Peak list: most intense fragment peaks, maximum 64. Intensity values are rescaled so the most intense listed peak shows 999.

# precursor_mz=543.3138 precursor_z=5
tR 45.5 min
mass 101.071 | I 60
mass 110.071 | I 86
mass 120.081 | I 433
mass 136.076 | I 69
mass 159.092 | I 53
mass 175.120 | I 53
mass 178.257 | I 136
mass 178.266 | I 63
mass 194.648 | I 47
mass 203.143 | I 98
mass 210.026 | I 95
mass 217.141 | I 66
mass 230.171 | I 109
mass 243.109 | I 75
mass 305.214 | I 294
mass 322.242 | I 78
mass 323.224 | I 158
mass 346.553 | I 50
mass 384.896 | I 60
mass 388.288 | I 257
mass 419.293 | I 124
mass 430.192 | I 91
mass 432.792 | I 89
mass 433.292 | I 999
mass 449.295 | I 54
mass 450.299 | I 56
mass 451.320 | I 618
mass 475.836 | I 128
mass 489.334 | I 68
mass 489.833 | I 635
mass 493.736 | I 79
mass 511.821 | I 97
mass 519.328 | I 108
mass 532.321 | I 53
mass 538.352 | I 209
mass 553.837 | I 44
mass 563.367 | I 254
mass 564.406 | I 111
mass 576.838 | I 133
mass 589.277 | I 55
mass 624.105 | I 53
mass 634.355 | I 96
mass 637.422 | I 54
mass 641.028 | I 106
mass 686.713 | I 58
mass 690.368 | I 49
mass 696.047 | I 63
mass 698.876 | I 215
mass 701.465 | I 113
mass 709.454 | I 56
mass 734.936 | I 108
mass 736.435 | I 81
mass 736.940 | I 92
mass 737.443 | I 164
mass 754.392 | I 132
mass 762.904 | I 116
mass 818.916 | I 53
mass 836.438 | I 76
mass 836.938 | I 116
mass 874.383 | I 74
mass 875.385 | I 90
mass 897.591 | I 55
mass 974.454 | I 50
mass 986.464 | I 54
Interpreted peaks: y1 +K(tmtpro) at 451.32, y2 +L at 564.41, y3 +H at 701.47, y5 +PV at 897.59, y5 2+ at 449.30, b2 2+ +(tmtpro)-QK(tmtpro) at 433.29, b3 2+ +L at 489.83, b4 2+ +F at 563.37, Q immonium at 101.07, H immonium at 110.07, F immonium at 120.08, cleaved tag at 305.21
Top candidate: (tmtpro)-QK(tmtpro)LFQEDNGM(ox)PVHLK(tmtpro)
Assignment confidence: 99%
Close rivals: none close
Modified residues: a TMTpro tag on the N-terminus, a TMTpro tag on K2, oxidation on M10 and a TMTpro tag on K15 | Molecular formula: C103[13C]21H201N25[15N]6O33S | Precursor error: +2.8 ppm | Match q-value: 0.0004 | Protein match: Cytochrome c oxidase subunit 7A2, mitochondrial (Cox7a2, P48771) | Residues: 32-46 | Organism: Mus musculus | Precursor neutral mass: 2711.533 Da

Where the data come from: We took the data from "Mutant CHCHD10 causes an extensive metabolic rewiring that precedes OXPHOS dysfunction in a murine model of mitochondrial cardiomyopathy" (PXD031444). Derived from Mus musculus. Sample conditions: material: heart. Enzymatic digestion was performed using trypsin. Instrument used: Orbitrap Fusion Lumos. Fragmentation used: HCD.